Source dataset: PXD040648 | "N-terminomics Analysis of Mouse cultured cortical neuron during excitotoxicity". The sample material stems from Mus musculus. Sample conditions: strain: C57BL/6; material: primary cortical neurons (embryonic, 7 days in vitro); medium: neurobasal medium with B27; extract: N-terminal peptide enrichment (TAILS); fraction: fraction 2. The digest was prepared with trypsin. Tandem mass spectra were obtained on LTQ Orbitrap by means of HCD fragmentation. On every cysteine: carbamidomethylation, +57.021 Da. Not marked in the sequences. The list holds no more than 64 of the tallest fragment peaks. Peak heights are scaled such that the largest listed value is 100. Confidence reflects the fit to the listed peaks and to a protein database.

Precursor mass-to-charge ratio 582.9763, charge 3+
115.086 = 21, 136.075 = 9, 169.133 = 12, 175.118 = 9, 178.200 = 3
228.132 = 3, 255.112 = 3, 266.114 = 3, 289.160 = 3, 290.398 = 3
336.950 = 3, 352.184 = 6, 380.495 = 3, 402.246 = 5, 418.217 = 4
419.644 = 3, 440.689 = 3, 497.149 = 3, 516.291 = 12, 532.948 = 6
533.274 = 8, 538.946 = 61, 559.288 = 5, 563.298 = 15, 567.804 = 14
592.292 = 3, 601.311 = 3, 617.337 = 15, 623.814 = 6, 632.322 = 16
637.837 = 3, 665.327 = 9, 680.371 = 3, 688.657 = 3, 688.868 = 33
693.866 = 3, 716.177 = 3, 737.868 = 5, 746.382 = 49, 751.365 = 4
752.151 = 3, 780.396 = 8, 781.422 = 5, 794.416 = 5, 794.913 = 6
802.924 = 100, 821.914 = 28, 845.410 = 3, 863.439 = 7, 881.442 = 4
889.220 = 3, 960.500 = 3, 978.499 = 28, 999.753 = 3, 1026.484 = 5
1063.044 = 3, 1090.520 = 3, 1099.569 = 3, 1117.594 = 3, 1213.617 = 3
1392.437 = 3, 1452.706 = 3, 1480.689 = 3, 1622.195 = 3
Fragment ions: 802.924 = y13++, 746.382 = y12++, 688.868 = y11++, 978.499 = y8+, 115.086 = a1+, 632.322 = y10++, 617.337 = y5+, 567.804 = y9++, 516.291 = y4+, 136.075 = Y immonium, 175.118 = y1+, 780.396 = y6+, 863.439 = y7-H2O+, 794.913 = y13-NH3++ 13C, 623.814 = y10-NH3++, 794.416 = y13-NH3++, 737.868 = y12-NH3++, 402.246 = y3+, 559.288 = y9-NH3++, 881.442 = y7+, 960.500 = y8-H2O+, 289.160 = y2+, 1213.617 = b10-H2O+, 228.132 = int NL
Putative IDs:
#1 [Dimethyl]-NLDIERPTYTNLNR (confidence 0.90)
PTMs: dimethylation on the N-terminus; Calculated mass: 1745.9060 Da; Mass error: +0.6 ppm; Cleavages seen: 13 of 13; Residues whose order the peaks leave open: none